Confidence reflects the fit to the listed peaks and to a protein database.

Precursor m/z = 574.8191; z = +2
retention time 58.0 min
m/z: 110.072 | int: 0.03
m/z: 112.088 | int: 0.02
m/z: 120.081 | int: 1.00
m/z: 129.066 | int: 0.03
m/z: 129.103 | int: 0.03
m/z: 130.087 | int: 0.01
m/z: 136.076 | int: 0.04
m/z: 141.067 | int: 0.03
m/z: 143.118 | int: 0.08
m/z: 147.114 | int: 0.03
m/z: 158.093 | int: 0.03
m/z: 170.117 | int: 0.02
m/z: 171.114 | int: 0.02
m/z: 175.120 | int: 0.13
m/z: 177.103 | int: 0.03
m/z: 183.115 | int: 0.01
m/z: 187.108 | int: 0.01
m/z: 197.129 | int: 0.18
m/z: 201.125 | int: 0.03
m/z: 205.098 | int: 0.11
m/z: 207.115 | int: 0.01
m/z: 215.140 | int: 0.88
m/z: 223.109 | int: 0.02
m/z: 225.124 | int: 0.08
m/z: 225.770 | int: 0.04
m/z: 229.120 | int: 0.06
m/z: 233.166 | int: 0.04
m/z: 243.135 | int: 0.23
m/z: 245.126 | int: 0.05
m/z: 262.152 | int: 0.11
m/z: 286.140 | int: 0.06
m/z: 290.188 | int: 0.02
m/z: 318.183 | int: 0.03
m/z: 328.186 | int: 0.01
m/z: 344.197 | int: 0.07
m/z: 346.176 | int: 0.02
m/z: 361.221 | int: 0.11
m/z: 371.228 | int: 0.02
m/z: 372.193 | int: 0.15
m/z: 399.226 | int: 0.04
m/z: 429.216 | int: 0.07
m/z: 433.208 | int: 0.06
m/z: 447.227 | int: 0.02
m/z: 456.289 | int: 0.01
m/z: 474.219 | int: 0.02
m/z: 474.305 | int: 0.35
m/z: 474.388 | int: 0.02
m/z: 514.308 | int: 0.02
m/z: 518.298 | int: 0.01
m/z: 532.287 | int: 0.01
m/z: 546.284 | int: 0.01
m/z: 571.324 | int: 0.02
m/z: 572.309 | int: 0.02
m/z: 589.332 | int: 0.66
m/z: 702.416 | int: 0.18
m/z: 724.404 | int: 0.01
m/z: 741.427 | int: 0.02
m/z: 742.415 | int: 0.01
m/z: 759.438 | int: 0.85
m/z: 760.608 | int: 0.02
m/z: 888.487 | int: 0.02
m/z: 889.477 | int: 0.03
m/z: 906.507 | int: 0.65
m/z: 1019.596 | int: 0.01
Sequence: ELFGIDLVSR [near certain]
Formula: C52H85N13O16; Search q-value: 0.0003
Peak identities:
112.09 imm(R-NH3)
120.08 imm(F)
143.12 int. GI-CO
158.09 y1-NH3
171.11 int. GI
175.12 y1
177.10 int. FG-CO
187.11 int. VS
201.13 int. ID-CO
205.10 int. FG
215.14 a2
225.12 b2-H2O
229.12 int. ID
243.14 b2
245.13 y2-NH3
262.15 y2
286.14 int. GID
318.18 int. LFG
328.19 int. DLV
344.20 y3-NH3
361.22 y3
372.19 b3-H2O
399.23 int. GIDL
429.22 b4-H2O
433.21 int. FGID
447.23 b4
474.31 y4
571.32 y5-H2O
572.31 y5-NH3
589.33 y5
702.42 y6
741.43 y7-H2O
742.42 y7-NH3
759.44 y7
889.48 y8-NH3
906.51 y8
1019.60 y9

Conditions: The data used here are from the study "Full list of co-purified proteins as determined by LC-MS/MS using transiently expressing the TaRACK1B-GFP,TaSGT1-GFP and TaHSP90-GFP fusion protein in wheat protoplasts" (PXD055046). Source species: Triticum aestivum. GFP-tagged wheat proteins TaRACK1B, TaSGT1 and TaHSP90 were transiently expressed in wheat protoplasts and immunoprecipitated to identify their co-purifying interacting proteins by LC-MS/MS. Each run holds the pull-down of one bait protein. Recorded for this sample: material: protoplasts; genotype: transient expression of TaSGT1-GFP; treatment: bait TaSGT1-GFP; time: 16 h after transfection; extract: immunoprecipitation eluate. Cleavage enzyme: trypsin. Tandem mass spectra were obtained by HCD.